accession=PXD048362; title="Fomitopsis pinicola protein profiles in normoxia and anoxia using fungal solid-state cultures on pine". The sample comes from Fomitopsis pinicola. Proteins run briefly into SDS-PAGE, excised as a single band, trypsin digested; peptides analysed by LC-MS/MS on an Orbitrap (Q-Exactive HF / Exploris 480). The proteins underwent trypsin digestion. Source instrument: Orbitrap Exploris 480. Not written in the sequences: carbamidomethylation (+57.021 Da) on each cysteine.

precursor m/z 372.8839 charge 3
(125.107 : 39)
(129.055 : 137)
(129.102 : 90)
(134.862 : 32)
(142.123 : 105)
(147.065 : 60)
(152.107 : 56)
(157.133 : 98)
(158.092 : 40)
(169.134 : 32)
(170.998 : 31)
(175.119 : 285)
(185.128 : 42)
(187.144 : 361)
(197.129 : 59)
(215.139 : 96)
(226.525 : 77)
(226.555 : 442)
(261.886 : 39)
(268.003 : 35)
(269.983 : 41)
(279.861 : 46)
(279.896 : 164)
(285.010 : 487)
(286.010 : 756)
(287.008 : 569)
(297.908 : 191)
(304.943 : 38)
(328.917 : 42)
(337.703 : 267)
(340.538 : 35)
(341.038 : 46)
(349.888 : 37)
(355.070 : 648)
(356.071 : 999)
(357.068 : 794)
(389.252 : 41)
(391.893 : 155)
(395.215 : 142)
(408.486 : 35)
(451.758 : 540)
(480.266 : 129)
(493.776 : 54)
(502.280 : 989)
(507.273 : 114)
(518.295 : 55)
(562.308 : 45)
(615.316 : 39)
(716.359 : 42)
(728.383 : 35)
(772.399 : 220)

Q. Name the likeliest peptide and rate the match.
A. LTIDRETIR
Estimated probability: 0.99

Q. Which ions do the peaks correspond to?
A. y1-NH3 (158.092), y1 (175.119), a2 (187.144), b2-H2O (197.129), b2 (215.139), y5(2+) (337.703), y3 (389.252), y6(2+) (395.215), y7(2+) (451.758), y8(2+) (502.280), y4 (518.295), y6-NH3 (772.399)

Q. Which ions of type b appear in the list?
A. b2.